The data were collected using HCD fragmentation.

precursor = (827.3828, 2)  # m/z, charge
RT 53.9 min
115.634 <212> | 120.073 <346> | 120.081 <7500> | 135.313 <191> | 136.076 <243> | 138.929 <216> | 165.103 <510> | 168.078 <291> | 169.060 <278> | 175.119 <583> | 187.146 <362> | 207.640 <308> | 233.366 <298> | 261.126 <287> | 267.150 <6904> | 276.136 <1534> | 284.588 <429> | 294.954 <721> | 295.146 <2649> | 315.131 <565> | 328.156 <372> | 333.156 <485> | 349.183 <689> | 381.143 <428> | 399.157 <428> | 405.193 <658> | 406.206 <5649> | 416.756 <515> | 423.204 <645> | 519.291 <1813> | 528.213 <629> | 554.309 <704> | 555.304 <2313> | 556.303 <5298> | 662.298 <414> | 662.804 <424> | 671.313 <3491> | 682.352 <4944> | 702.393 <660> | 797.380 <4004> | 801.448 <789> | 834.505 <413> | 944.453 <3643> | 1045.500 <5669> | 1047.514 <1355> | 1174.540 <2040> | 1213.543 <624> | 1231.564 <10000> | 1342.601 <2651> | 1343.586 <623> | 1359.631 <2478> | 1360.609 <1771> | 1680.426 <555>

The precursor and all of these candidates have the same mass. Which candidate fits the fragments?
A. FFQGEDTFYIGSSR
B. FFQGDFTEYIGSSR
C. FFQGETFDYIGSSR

C. Compare the matched b and y ions: 11 for A, 10 for B and 13 for C.

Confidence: 0.99
Explained peaks:
175.119,y1
349.183,y3
406.206,y4
519.291,y5
682.352,y6
797.380,y7
944.453,y8
1045.500,y9
1174.540,y10
1231.564,y11
1359.631,y12
295.146,b2
423.204,b3
1213.543,y11-18
1342.601,y12-17
671.313,y12-18^2
405.193,b3-18
267.150,a2
276.136,internal-FQ
315.131,internal-QGE
333.156,internal-FQG
120.081,immonium F
136.076,immonium Y